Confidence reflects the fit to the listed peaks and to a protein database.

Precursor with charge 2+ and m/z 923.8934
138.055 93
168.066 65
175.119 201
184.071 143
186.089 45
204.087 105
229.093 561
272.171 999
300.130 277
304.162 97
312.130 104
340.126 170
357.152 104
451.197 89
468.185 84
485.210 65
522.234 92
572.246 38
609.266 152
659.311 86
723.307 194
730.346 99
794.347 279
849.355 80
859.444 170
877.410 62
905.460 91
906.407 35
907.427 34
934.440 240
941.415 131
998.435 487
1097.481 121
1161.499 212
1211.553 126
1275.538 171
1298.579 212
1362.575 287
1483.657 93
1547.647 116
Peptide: [Carbamidomethyl]-GNAGQSNYGFANSAM[Oxidation]ER (leaning)
Marked peaks: b2 at 229.09, y9 at 998.44, y12 at 1362.58, y7 at 794.35, b3 at 300.13, y9-CH4SO at 934.44, y10 at 1161.50, y12-CH4SO at 1298.58, y1 at 175.12, y6 at 723.31, y11 at 1275.54, b4-NH3 at 340.13, y5 at 609.27, y8 at 941.42, y14 at 1547.65, b4 at 357.15, y7-CH4SO at 730.35, y2 at 304.16, y14-CH4SO at 1483.66, y4 at 522.23, y3 at 451.20, y6-CH4SO at 659.31, b5-NH3 at 468.19, b8 at 849.36, b5 at 485.21, y8-CH4SO at 877.41, int NA at 186.09, b6 at 572.25

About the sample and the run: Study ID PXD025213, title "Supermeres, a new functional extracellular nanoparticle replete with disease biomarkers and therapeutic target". Species of origin: Homo sapiens. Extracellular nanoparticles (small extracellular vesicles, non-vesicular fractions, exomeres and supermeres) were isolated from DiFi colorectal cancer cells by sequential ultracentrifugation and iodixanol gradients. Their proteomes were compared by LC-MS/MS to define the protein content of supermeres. Cleavage enzyme: trypsin. Acquisition details: instrument Q Exactive Plus, fragmentation HCD.